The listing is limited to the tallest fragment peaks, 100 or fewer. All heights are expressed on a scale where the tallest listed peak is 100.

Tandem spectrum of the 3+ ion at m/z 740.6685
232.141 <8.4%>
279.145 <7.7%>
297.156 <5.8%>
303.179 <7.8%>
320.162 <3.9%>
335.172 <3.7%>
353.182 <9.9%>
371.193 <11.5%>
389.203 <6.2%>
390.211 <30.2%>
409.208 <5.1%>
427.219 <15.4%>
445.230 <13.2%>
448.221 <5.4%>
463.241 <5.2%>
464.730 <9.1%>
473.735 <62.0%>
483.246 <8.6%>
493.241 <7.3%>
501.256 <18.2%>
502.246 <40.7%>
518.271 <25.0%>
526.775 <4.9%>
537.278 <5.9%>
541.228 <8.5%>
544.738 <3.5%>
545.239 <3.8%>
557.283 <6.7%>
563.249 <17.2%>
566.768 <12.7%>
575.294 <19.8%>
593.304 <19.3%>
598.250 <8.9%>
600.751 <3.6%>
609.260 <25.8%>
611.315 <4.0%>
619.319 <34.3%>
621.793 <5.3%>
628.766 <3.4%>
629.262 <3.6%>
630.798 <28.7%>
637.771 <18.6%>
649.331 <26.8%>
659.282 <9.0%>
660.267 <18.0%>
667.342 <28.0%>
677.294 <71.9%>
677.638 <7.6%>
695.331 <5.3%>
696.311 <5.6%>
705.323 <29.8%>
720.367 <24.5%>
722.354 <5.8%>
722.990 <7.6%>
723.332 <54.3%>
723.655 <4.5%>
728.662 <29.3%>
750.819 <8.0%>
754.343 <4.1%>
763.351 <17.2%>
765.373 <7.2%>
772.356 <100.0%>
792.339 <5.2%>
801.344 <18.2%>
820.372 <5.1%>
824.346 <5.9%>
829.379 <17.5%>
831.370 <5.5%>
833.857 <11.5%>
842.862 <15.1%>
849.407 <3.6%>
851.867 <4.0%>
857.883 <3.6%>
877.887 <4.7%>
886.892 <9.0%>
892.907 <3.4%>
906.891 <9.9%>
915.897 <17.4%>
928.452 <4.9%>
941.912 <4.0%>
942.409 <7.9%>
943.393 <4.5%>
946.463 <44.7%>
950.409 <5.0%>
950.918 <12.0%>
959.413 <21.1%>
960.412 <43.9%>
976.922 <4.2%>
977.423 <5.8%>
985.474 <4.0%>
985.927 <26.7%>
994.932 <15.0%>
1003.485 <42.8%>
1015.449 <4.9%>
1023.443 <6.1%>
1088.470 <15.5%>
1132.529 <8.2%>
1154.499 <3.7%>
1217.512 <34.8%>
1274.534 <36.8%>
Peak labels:
| m/z | ion |
|---|---|
| 232.141 | y2 |
| 303.179 | y3 |
| 320.162 | b3 |
| 390.211 | y4 |
| 448.221 | b4 |
| 464.730 | y9-H2O++ |
| 473.735 | y9++ |
| 493.241 | y10-H2O++ |
| 502.246 | y10++ |
| 518.271 | y5 |
| 541.228 | internal PGEQE |
| 545.239 | b5-H2O |
| 563.249 | b5 |
| 566.768 | y11++ |
| 598.250 | internal PGEQEG |
| 619.319 | y6 |
| 621.793 | y12-H2O++ |
| 630.798 | y12++ |
| 659.282 | b6-H2O |
| 660.267 | b6-NH3 |
| 677.294 | b6 |
| 720.367 | y7 |
| 763.351 | y15-H2O++ |
| 772.356 | y15++ |
| 820.372 | y16-H2O++ |
| 829.379 | y16++ |
| 831.370 | b8 |
| 849.407 | y8 |
| 877.887 | y17-H2O++ |
| 886.892 | y17++ |
| 928.452 | y9-H2O |
| 941.912 | y18-H2O++ |
| 942.409 | y18-H2O++ isotope |
| 946.463 | y9 |
| 950.918 | y18++ |
| 960.412 | b9 |
| 985.474 | y10-H2O |
| 1003.485 | y10 |
| 1015.449 | y19-H2O++ |
| 1088.470 | b10 |
| 1132.529 | y11 |
| 1217.512 | b11 |
| 1274.534 | b12 |
Ranked matches:
1. TAFQDNPGEQEGPETTQSAGR | 0.99
Modified residues: none | Chemical formula: C90H138N28O38 | Monoisotopic mass: 2218.9727 Da | Error: +4.9 ppm | Matched intensity: 58% | Observed mass: 2218.984 Da

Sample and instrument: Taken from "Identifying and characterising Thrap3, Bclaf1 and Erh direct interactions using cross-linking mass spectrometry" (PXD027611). organism=Mus musculus. The sample: strain: mouse embryonic stem cells; material: nuclear extract; treatment: DSSO cross-linking; extract: anti-ARID1A immunoprecipitation, high-pH reversed-phase fractionated. Digest: trypsin. Acquisition: CID on Orbitrap Fusion Lumos.